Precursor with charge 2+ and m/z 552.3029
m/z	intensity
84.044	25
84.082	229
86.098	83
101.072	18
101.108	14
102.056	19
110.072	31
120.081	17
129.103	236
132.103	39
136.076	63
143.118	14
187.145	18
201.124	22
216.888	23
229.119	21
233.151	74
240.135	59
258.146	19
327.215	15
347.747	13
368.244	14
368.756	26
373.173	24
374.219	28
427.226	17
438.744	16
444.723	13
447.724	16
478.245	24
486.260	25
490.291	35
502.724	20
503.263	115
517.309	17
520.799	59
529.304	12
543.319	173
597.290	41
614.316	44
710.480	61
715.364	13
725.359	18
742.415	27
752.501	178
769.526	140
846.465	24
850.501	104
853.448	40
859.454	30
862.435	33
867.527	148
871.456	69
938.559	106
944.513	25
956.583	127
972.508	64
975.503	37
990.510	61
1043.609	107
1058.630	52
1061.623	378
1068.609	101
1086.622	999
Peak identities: Imm-E-H2O = 84.044, Imm-K-NH3 = 84.082, Imm-L/I = 86.098, Imm-Q = 101.072, a1+ = 101.108, Imm-E = 102.056, y1+ = 132.103, y2+ = 233.151, b2-H2O+ = 240.135, b2+ = 258.146, b3+ = 373.173, b7-H2O++ = 427.226, b8-NH3++ = 478.245, b4+ = 486.260, y4+ = 490.291, b5-NH3+ = 597.290, b5+ = 614.316, b6+ = 742.415, y7+ = 846.465, b7-H2O+ = 853.448, b7+ = 871.456, a8+ = 944.513, b8+ = 972.508, y8+ = 975.503
Candidate sequences:
- KEDLQKETI, probability 0.99
Mods: none | Calculated mass: 1102.5870 Da | Precursor mass error: +3.8 ppm | Intensity explained: 23% | Cleavages seen: 8 of 8 | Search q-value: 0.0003 | Protein: GATOR1 complex protein DEPDC5 (DEPDC5, O75140) | Location: 59-67 | Taxon: Homo sapiens | Observed mass: 1102.591 Da

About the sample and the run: The specimen is from Homo sapiens. Conditions of this sample: extract: MHC class I immunoprecipitated peptides. Digestion enzyme: none used. Spectra were acquired on orbitrap.